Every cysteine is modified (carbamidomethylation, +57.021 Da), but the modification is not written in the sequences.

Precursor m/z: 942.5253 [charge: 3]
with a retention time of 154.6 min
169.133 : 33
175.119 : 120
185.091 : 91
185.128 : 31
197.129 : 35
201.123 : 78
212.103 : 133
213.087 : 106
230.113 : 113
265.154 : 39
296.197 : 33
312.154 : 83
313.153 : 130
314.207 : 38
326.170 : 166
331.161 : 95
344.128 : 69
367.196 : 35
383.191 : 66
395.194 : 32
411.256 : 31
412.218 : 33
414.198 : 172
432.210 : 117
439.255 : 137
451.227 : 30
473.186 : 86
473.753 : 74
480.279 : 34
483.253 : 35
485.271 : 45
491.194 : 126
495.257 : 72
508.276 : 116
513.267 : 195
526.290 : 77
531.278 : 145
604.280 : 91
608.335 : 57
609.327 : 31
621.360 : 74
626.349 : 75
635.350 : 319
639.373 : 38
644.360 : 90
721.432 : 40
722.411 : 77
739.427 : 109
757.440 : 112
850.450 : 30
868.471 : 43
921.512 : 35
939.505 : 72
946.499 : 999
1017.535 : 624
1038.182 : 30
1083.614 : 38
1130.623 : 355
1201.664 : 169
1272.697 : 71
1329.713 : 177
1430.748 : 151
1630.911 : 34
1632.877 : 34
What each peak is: 175.119 [y1]; 451.227 [y3]; 635.350 [y5]; 946.499 [y8]; 473.753 [y8 2+]; 1017.535 [y9]; 1130.623 [y10]; 1201.664 [y11]; 1272.697 [y12]; 1329.713 [y13]; 1430.748 [y14]; 331.161 [b3]; 432.210 [b4]; 531.278 [b5]; 644.360 [b6]; 757.440 [b7]; 185.091 [b2-H2O]; 313.153 [b3-H2O]; 414.198 [b4-H2O]; 513.267 [b5-H2O]; 626.349 [b6-H2O]; 739.427 [b7-H2O]; 169.133 [int. PV-CO]; 185.128 [int. AL]; 197.129 [int. PV]; 201.123 [int. TV]; 212.103 [int. TQ-H2O]; 213.087 [int. PD]; 230.113 [int. TQ]; 296.197 [int. TVL-H2O]; 312.154 [int. PVD]; 314.207 [int. TVL]; 326.170 [int. LPD]; 383.191 [int. APVD]; 439.255 [int. LLPD]; 526.290 [int. PDLLS]; 639.373 [int. PDLLSL]
Candidate sequences:
  TTQTVLLPDLLSLTGAALAPVDALFER, 98%
Modified residues: none; Theoretical neutral mass: 2824.5586 Da; Intensity explained: 80%; Cleavages seen: 15 of 26; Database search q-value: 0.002; Protein: Isobutyryl-CoA dehydrogenase (SPO0693, Q5LVK7); Location: 12-38; Organism: Ruegeria pomeroyi; Observed mass: 2824.554 Da; Specificity: one end was not made by the enzyme; Order taken from the database: T1-Q3, P8-L13, P20-D22, A23-L24, F25-E26

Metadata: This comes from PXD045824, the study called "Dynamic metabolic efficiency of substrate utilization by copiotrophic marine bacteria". Species listed for the study: Alteromonas macleodii and Ruegeria pomeroyi DSS-3. Experimental condition: strain: DSS-3; material: cells; medium: acetate. The protease used was trypsin. The peptides were measured on Orbitrap Fusion.